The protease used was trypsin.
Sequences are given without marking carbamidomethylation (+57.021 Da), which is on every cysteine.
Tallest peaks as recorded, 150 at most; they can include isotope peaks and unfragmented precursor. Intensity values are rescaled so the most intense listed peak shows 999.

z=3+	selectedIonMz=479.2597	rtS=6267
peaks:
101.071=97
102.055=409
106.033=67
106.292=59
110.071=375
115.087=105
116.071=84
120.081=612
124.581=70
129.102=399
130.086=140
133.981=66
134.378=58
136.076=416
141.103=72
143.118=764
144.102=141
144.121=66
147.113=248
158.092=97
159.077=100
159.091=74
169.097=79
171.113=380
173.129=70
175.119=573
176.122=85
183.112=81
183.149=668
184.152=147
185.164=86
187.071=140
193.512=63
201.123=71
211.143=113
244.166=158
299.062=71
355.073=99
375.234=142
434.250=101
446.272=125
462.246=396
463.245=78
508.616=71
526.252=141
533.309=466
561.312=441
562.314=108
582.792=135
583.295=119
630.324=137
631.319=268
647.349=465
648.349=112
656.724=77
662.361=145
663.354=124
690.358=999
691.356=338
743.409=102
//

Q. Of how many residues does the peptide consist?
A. 13 residues.

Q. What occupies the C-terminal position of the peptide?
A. Arginine, symbol R.

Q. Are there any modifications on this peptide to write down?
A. Nope.

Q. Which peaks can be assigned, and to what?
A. y1 +R 175.119, y3 +SL 375.234, y4 +A 446.272, y5 +S 533.309, y6 +N 647.349, b3²⁺ +RAS 158.092, b4 +F 462.246, b5 +V 561.312, b6 +E 690.358, y6-NH3 630.324, a4 434.250, a6 662.361, internal AS 159.077, internal SL-CO 173.129, internal SL-H2O 183.112, internal SL 201.123, imm(E) 102.055, imm(F) 120.081, y1 M+1 176.122, b4 M+1 463.245, b5 M+1 562.314, y6 M+1 648.349, b6 M+1 691.356

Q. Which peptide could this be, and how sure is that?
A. RASFVEVNSASLR (secure)

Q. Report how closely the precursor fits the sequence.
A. Calc. m/z 479.2599, error -0.5 ppm.